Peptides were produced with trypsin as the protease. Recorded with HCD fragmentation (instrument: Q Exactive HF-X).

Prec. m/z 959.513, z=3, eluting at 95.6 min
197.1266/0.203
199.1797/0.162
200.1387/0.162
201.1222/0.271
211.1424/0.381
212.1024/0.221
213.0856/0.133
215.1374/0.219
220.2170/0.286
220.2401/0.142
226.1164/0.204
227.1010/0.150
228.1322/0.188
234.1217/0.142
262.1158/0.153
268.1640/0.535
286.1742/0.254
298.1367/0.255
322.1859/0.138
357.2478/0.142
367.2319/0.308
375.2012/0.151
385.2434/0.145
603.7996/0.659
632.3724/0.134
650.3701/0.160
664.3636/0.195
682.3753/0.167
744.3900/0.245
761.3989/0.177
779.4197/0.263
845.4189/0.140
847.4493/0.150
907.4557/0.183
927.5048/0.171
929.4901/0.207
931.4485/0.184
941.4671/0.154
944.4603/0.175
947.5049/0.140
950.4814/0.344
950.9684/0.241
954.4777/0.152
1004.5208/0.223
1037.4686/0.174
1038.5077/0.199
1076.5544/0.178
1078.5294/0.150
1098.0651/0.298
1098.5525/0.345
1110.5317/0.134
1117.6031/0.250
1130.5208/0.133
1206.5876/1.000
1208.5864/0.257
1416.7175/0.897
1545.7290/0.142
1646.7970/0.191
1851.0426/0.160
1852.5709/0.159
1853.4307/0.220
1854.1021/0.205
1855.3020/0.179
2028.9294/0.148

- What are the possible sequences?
  LATVPAEPPAGLLTEPLPAMEQQTVFR, probability 0.99

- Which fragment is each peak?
  int VP at 197.1266, int TV at 201.1222, int PL at 211.1424, int LT at 215.1374, int PAG at 226.1164, int EP at 227.1010, b(3)-H2O at 268.1640, b(3) at 286.1742, int PAE at 298.1367, y(2) at 322.1859, a(4) at 357.2478, b(4)-H2O at 367.2319, b(4) at 385.2434, y(10)++ at 603.7996, y(5) at 650.3701, b(7)-H2O at 664.3636, b(7) at 682.3753, y(6)-NH3 at 761.3989, b(8) at 779.4197, y(7) at 907.4557, b(10)-H2O at 929.4901, b(10) at 947.5049, b(11) at 1004.5208, y(8) at 1038.5077, y(20)++ at 1098.0651, b(12) at 1117.6031, y(10) at 1206.5876, y(12) at 1416.7175, y(14) at 1646.7970

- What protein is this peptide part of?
  Autophagy-related protein 2 homolog A (ATG2A, Q2TAZ0), residues 609 to 635.

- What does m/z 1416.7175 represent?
  The peak at m/z 1416.7175 is the ion y(12), which here means the last 12 residues (PLPAMEQQTVFR), charge 1+.